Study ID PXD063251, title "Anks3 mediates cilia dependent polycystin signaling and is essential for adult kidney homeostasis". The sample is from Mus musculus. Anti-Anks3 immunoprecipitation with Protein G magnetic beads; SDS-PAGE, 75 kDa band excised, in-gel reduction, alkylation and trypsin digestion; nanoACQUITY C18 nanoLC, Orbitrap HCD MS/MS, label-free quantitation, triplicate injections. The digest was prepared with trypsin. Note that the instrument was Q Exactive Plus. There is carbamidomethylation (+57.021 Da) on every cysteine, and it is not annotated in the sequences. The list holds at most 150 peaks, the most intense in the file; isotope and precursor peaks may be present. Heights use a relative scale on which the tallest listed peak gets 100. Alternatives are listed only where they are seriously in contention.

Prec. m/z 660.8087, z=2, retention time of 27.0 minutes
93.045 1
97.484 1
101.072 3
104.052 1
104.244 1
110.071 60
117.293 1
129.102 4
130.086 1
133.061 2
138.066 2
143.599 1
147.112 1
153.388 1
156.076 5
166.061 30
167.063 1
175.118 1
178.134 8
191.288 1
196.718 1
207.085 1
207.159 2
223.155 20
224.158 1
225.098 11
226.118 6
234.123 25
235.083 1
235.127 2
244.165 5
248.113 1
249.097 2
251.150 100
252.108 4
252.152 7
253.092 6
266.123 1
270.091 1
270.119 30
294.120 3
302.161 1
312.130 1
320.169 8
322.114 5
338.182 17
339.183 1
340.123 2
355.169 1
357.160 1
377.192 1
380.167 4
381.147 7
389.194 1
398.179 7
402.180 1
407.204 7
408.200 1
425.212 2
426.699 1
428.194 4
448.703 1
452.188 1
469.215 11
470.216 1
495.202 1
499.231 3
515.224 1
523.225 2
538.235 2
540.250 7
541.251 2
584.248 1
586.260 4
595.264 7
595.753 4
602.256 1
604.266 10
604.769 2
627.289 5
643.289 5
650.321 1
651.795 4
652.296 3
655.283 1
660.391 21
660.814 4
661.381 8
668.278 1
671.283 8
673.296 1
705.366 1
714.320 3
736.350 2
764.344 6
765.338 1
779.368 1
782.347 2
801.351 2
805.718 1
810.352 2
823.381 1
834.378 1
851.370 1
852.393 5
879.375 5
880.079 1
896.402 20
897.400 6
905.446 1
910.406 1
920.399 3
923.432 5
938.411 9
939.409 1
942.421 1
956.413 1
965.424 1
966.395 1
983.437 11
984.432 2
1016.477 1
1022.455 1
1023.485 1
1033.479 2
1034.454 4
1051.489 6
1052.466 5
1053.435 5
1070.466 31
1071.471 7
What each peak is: y1+ +N 133.061; y2+ +H 270.119; y3+ +Q 398.179; y4+ +A 469.215; y5+ +A 540.250; y6+ +M 671.283; y8+ +PQ 896.402; y8++ 448.703; y9+ +S 983.437; y10+ +S 1070.466; y11++ +H 604.266; b2+ +LH 251.150; b3+ +S 338.182; b4+ +S 425.212; b6+ +PQ 650.321; b8+ +MA 852.393; b8++ 426.699; b9+ +A 923.432; b10+ +Q 1051.489; y2-H2O+ 252.108; y2-NH3+ 253.092; y3-H2O+ 380.167; y3-NH3+ 381.147; y4-NH3+ 452.188; y5-NH3+ 523.225; y8-NH3+ 879.375; y9-H2O+ 965.424; y9-NH3+ 966.395; y10-H2O+ 1052.466; y10-NH3+ 1053.435; y11-H2O++ 595.264; y11-NH3++ 595.753; b3-H2O+ 320.169; b4-H2O+ 407.204; b7-NH3+ 764.344; b8-H2O+ 834.378; b10-H2O+ 1033.479; b10-NH3+ 1034.454; b11-NH3++ 586.260; a2+ 223.155; p-H2O++ 651.795; internal-HS-H2O 207.085; internal-HS 225.098; internal-PQ 226.118; internal-QH 266.123; internal-HSS-H2O 294.120; internal-HSS 312.130; internal-PQM 357.160; internal-QMAA 402.180; internal-AAQH 408.200; internal-PQMA 428.194; internal-PQMAA 499.231; internal-PQMAAQ 627.289; imm. Q 101.072; imm. M 104.052; imm. H 110.071; a2+ isotope 224.158; b2+ isotope 252.152; b3+ isotope 339.183; y4+ isotope 470.216; y5+ isotope 541.251; y11++ isotope 604.769; p-H2O++ isotope 652.296; y8+ isotope 897.400; y9+ isotope 984.432; y10+ isotope 1071.471
Potential peptides:
1. LHSSPQMAAQHN (prob. 0.99)
PTMs: none
Chemical formula: C54H85N19O18S
Monoisotopic mass: 1319.6041 Da
Mass error: -0.9 ppm
Explained intensity: 72%
Bonds covered: 10 of 11
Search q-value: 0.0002
Protein match: Scinderin (Scin, Q60604)
Species: Mus musculus
Termini: one end was not made by the enzyme
Order not fixed by the main ion series: P5-Q6